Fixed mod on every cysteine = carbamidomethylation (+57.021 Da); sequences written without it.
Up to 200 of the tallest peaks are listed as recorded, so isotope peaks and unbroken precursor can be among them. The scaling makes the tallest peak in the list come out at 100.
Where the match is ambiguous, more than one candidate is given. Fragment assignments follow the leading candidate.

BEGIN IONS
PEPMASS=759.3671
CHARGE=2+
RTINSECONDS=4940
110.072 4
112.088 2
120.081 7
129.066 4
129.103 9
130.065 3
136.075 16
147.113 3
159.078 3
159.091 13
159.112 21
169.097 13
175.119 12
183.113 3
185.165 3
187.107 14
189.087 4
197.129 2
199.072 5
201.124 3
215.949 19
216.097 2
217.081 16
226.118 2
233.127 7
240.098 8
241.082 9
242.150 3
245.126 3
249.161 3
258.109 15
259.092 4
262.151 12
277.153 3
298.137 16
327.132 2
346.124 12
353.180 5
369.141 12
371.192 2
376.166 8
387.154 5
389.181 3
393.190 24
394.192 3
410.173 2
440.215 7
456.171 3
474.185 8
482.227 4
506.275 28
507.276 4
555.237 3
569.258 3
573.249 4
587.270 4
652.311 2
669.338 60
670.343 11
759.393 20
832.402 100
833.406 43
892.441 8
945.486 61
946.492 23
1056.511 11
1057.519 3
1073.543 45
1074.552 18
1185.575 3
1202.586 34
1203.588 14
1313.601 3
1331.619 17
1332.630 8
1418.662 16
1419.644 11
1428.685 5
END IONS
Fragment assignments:
112.088	imm(R-NH3)
136.075	imm(Y)
159.112	a2
169.097	b2-H2O
175.119	y1
187.107	b2
189.087	int(SE-CO)
199.072	int(SE-H2O)
217.081	int(SE)
240.098	int(EQ-H2O)
241.082	int(EE-H2O)
242.150	int(QL)
245.126	y2-NH3
249.161	int(LY-CO)
258.109	int(EQ)
259.092	int(EE)
262.151	y2
277.153	int(LY)
298.137	b3-H2O
327.132	int(YY)
346.124	int(SEE)
353.180	int(EQL-H2O)
369.141	int(EEQ-H2O)
371.192	int(EQL)
376.166	y3-NH3
387.154	int(EEQ)
393.190	y3
394.192	y3 M+1
440.215	int(LYY)
474.185	int(SEEQ)
506.275	y4
507.276	y4 M+1
555.237	b5-H2O
573.249	b5
652.311	y5-NH3
669.338	y5
670.343	y5 M+1
832.402	y6
833.406	y6 M+1
945.486	y7
946.492	y7 M+1
1056.511	y8-NH3
1057.519	y8-NH3 M+1
1073.543	y8
1074.552	y8 M+1
1202.586	y9
1203.588	y9 M+1
1331.619	y10
1332.630	y10 M+1
1418.662	y11
Candidate peptides:
1. VSEEQLYYIMSR (0.99)
Elemental formula: C67H104N16O22S
Theoretical neutral mass: 1516.7232 Da
Precursor mass error: -2.3 ppm
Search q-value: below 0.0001
Source protein: FeS assembly protein SufB (SMU_1293c, Q8DTP0)
Residues: 405-416
Organism: Streptococcus mutans
Order taken from the database: none

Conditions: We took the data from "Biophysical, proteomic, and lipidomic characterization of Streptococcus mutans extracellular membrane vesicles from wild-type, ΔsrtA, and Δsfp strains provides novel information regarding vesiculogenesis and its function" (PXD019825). Derived from Streptococcus mutans serotype C. Digestion: trypsin. MS used: Q Exactive HF.